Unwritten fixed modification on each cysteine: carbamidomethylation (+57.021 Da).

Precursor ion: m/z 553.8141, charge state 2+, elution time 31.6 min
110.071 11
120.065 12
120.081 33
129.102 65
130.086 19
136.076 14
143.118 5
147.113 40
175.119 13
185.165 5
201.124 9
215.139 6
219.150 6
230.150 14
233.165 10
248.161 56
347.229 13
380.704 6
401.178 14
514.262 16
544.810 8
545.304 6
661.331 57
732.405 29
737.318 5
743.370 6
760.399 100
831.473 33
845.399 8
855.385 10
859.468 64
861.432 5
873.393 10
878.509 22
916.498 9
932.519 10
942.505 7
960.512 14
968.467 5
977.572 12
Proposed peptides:
  REDIFVVTK	very high
Calculated mass: 1105.6132 Da; Bond coverage: 6 of 8; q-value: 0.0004
Marked peaks: y1 (147.113), y2 (248.161), y3 (347.229), b3 (401.178), b4 (514.262), b5 (661.331), b6 (760.399), b6++ (380.704), b7 (859.468), b8 (960.512), y1-H2O (129.102), y1-NH3 (130.086), y2-H2O (230.150), y4-NH3++ (215.139), b6-NH3 (743.370), b8-H2O (942.505), a6 (732.405), a7 (831.473), a8 (932.519), precursor-H2O++ (544.810), precursor-NH3++ (545.304), int(VT) (201.124), Imm-F (120.081)

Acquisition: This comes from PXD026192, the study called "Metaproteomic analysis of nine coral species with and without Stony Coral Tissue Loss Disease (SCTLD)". Recorded for this sample: organism: Dichocoenia stokesii; material: coral nubbin (tissue with skeleton). The protease used was trypsin. Instrument = Orbitrap Fusion Lumos.